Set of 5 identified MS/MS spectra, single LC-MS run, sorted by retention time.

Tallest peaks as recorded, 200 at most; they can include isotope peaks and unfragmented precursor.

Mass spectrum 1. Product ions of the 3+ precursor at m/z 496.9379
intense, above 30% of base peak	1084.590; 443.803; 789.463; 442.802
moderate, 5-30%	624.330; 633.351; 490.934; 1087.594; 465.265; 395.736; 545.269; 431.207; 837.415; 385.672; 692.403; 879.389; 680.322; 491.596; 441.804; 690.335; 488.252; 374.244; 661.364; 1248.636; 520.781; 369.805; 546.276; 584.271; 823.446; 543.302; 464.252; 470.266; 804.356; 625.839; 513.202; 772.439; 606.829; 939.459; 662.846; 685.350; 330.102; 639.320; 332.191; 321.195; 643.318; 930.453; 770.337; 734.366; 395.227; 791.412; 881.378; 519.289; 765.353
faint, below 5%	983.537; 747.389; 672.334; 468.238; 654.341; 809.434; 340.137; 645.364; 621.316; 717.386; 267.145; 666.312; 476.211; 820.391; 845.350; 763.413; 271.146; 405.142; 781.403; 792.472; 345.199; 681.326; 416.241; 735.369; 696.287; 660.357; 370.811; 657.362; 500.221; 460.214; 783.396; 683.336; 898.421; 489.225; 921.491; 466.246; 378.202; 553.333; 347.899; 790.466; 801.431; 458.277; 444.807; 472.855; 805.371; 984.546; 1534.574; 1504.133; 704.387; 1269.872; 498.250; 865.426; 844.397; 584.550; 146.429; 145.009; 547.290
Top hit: QIYTGHPLREFK [strong]
Precursor error: +2.3 ppm
Fragment annotation:
- 1084.59: y9
- 789.46: y6
- 624.33: y10++
- 490.93: precursor-H2O+++
- 545.27: b5-H2O
- 692.40: y5
- 488.25: b4-H2O
- 546.28: b5-H2O isotope
- 772.44: y6-NH3
- 662.85: b11-H2O++
- 395.23: y6++
- 983.54: y8
- 489.23: b4-NH3
- 378.20: int(IYT)
- 790.47: y6 isotope
- 984.55: y8 isotope

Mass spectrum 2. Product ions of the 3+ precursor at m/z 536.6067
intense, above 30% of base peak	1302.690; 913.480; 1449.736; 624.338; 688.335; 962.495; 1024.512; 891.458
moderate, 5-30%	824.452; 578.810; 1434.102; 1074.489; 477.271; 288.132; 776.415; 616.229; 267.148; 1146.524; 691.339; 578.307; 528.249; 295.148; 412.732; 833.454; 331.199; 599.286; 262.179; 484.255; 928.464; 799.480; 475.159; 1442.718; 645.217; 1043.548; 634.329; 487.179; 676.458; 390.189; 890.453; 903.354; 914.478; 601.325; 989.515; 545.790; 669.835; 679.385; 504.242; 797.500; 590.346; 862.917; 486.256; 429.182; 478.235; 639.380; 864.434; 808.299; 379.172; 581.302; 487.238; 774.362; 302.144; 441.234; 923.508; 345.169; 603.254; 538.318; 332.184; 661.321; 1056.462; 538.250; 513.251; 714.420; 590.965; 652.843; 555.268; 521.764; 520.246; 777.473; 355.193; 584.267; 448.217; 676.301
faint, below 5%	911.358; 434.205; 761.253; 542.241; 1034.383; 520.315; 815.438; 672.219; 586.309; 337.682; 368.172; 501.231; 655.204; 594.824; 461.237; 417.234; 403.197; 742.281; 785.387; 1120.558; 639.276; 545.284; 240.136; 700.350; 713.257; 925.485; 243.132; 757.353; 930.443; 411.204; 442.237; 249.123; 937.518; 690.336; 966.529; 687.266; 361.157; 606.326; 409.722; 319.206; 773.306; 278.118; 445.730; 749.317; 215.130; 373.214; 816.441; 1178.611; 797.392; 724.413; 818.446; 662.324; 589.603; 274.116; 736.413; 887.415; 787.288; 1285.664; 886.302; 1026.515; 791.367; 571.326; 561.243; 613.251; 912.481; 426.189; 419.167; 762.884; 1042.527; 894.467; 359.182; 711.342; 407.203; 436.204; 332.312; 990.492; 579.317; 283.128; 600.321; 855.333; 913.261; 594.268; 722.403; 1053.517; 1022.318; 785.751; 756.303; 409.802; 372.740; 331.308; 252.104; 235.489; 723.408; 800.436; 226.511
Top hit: GTFFIEPKPMEPSK [very strong]
Precursor error: -5.1 ppm; Organism: Flavobacterium johnsoniae
Fragment annotation:
- 1302.69: y11
- 913.48: y8
- 1449.74: y12
- 688.34: y6
- 1024.51: y9-H2O
- 288.13: b3-H2O
- 578.31: y10++
- 331.20: y3
- 914.48: y8 isotope
- 513.25: y9-NH3++
- 521.76: y9++
- 1285.66: y11-NH3
- 1042.53: y9

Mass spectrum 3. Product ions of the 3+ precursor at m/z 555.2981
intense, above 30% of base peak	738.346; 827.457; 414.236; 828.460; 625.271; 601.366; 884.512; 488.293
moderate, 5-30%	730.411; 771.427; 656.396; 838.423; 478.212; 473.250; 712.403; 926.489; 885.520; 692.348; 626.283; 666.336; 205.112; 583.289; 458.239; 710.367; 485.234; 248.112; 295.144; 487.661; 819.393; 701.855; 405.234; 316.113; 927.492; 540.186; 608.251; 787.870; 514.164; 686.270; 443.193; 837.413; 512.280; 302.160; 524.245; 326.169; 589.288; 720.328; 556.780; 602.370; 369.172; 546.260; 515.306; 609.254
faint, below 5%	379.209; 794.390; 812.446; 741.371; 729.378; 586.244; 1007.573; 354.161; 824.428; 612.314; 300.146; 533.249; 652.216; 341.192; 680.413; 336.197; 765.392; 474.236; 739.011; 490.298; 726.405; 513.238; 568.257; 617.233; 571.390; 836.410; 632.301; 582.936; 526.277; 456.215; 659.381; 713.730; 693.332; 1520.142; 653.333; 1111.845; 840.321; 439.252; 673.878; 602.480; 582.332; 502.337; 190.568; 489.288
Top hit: HQPDFIVPEIEAIR [very strong]
Precursor error: -0.3 ppm; Organism: Flavobacterium johnsoniae
Fragment annotation:
- 738.35: b6
- 827.46: y7
- 414.24: y7++
- 828.46: y7 isotope
- 625.27: b5
- 601.37: y5
- 730.41: y6
- 478.21: b4
- 712.40: y6-H2O
- 248.11: b2-H2O
- 405.23: y7-H2O++
- 608.25: b5-NH3
- 837.41: b7
- 326.17: int(VPE)
- 602.37: y5 isotope
- 609.25: b5-NH3 isotope
- 653.33: b11++
- 439.25: int(IVPE)

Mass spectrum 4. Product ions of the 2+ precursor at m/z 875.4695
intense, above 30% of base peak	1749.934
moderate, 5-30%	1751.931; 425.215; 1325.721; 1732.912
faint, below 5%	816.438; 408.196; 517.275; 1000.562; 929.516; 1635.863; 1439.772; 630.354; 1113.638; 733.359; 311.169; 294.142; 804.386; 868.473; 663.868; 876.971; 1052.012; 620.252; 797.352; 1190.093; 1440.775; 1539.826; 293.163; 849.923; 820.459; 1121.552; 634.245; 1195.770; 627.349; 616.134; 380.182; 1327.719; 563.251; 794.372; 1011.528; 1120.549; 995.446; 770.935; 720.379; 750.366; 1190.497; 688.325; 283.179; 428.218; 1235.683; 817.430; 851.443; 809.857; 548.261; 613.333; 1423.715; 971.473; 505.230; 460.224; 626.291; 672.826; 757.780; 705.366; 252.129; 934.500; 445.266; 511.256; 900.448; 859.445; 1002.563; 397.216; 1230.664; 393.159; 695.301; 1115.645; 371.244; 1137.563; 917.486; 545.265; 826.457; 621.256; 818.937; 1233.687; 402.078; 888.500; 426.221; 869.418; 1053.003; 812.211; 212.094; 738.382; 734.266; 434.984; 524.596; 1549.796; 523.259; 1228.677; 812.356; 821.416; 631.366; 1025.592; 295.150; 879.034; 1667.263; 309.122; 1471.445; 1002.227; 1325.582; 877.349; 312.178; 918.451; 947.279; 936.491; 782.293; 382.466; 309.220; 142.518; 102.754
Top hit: NPVNPDLALWLGGVER [very strong]
Precursor error: +2.0 ppm
Fragment annotation:
- 1749.93: precursor
- 425.22: b4
- 1325.72: y12
- 816.44: y7
- 517.28: y5
- 1000.56: y9
- 929.52: y8
- 1635.86: y15
- 1439.77: y13
- 630.35: y6
- 1113.64: y10
- 733.36: b7-NH3
- 311.17: b3
- 294.14: b3-NH3
- 804.39: b8-NH3
- 1440.78: y13 isotope
- 293.16: b3-H2O
- 720.38: y13++
- 750.37: b7
- 283.18: a3
- 613.33: y6-NH3
- 934.50: b9
- 397.22: a4
- 917.49: b9-NH3
- 1233.69: b11
- 426.22: b4 isotope
- 1228.68: y11
- 821.42: b8

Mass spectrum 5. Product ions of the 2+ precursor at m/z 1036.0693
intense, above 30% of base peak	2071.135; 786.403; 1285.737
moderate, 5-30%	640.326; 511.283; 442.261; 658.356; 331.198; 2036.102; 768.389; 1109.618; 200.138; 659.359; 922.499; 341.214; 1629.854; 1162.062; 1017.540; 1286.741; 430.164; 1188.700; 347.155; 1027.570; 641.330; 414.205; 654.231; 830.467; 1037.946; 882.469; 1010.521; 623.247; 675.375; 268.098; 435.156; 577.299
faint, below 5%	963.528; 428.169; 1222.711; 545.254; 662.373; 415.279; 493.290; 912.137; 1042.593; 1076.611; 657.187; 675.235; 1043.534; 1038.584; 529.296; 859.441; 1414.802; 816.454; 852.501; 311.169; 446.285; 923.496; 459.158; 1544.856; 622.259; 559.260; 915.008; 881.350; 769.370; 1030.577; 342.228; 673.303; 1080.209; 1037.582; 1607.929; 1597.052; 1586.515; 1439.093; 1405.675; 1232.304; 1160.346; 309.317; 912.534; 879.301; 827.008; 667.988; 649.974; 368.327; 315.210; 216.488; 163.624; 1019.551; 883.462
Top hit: NIITSEQPILFEELLSPK [strong]
Precursor error: -0.4 ppm; Organism: Flavobacterium johnsoniae
Fragment annotation:
- 2071.14: precursor
- 786.40: b7
- 1285.74: y11
- 640.33: b6-H2O
- 511.28: b5-H2O
- 442.26: b4
- 331.20: y3
- 768.39: b7-H2O
- 1109.62: b10
- 200.14: a2
- 922.50: y16++
- 341.21: b3
- 1629.85: y14
- 1286.74: y11 isotope
- 1188.70: y10
- 1027.57: precursor-NH3++
- 641.33: b6-H2O isotope
- 529.30: b5
- 769.37: b7-NH3

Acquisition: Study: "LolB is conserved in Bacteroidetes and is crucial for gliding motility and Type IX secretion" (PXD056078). The origin of the sample is Flavobacterium johnsoniae. Proteins were cut into peptides with trypsin. Which instrument? timsTOF Pro.